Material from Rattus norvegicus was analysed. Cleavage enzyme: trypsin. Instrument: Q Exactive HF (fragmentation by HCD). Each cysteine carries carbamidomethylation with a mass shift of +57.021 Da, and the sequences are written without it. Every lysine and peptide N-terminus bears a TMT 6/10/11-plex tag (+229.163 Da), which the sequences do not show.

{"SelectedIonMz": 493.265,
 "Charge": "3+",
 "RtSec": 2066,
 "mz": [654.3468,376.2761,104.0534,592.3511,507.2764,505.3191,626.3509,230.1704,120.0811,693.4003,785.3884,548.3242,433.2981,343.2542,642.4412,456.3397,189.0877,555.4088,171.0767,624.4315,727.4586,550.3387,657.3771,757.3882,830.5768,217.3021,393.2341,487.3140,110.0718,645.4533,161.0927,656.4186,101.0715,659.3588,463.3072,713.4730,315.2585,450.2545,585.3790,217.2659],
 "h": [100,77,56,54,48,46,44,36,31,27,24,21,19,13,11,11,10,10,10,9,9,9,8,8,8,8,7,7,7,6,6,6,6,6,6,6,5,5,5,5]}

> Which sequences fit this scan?
YGGFMTSEK
ID confidence: 0.99
Close rivals: nothing close

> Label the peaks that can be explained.
654.3468: b_4
376.2761: y_1
104.0534: immonium M
592.3511: y_3
507.2764: b_3
505.3191: y_2
626.3509: a_4
230.1704: intact tag
120.0811: immonium F
693.4003: y_4
785.3884: b_5
189.0877: internal TS
171.0767: internal TS-H2O
757.3882: a_5
393.2341: b_1
487.3140: y_2-H2O
161.0927: internal TS-CO
450.2545: b_2

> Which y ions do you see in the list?
y1, y2, y3 and y4.

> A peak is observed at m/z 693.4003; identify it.
At m/z 693.4003 the ion is y_4, which denotes the last 4 residues (TSEK), charge 1+.

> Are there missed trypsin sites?
Zero.